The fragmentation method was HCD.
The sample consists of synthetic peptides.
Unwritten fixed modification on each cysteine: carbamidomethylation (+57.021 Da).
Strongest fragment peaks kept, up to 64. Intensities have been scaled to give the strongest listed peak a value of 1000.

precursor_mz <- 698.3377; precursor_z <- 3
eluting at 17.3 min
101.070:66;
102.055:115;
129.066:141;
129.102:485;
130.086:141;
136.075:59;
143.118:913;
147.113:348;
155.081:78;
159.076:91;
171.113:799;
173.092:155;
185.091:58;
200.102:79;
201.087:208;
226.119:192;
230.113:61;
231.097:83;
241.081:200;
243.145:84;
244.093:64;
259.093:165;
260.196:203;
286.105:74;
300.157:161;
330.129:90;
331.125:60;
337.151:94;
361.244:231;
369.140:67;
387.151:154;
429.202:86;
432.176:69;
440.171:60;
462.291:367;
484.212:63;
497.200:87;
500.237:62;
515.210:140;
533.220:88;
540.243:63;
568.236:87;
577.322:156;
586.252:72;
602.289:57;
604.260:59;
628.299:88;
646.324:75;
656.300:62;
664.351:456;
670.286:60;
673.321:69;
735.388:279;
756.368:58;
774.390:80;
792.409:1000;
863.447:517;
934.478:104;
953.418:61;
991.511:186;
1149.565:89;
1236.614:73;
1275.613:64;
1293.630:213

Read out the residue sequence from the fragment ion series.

The neutral mass calculated from the precursor m/z 698.3377 and charge 3+ is 2091.991 Da.

y series, reading in from the C-terminus, initial value water plus a proton (19.018):
y1 147.113: +128.095 = K
y2 260.196: +113.083 = L/I
y3 361.244: +101.048 = T
y4 462.291: +101.047 = T
y5 577.322: +115.031 = D
y6 664.351: +87.029 = S
y7 735.388: +71.037 = A
y8 792.409: +57.021 = G
y9 863.447: +71.038 = A
y10 934.478: +71.031 = A
y11 991.511: +57.033 = G
y13 1149.565: +158.054 = a gap, perhaps A + S, or G + T
y14 1236.614: +87.049 = S
y15 1293.630: +57.016 = G
From the last y ion to the intact peptide (MH+): 799.37 = a gap that this step does not resolve

b ladder (N-terminus first), start = proton (1.007):
b2 171.113: +170.106 = a gap, perhaps A + V, or G + L/I
b3 300.157: +129.044 = E
b4 429.202: +129.045 = E

Joining the ladders at b 429.202 and y 1293.630: 371.17 = a gap that this step does not resolve

Together the steps give [170.106 Da]EE[371.17 Da]GS[158.054 Da]GAAGASDTTLK, with each open stretch written as its mass. Leu and Ile weigh the same, so both are written L.

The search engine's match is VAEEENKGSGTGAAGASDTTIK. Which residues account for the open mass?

Gap 170.106 -> VA (170.106)
Gap 371.17 -> ENK (371.180)
Gap 158.054 -> GT (158.069)
Whole peptide: calculated 2091.992 Da, measured 2091.991.

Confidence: high
Peak labels: int GA-CO at 101.070; imm(E) at 102.055; int GA at 129.066; y(1)-H2O at 129.102; y(1)-NH3 at 130.086; a(2) at 143.118; y(1) at 147.113; int GT at 159.076; b(2) at 171.113; int AE-CO at 173.092; int GAA at 200.102; int AE at 201.087; int TGA at 230.113; int EE-CO at 231.097; int EE-H2O at 241.081; int NK at 243.145; int EN at 244.093; int EE at 259.093; y(2) at 260.196; b(3) at 300.157; int AEE at 330.129; int GASD at 331.125; y(3) at 361.244; b(4) at 429.202; y(4) at 462.291; y(5) at 577.322; y(6) at 664.351; y(7) at 735.388; y(8)-H2O at 774.390; y(8) at 792.409; y(9) at 863.447; y(10) at 934.478; y(11) at 991.511; y(13) at 1149.565; y(14) at 1236.614; y(15)-H2O at 1275.613; y(15) at 1293.630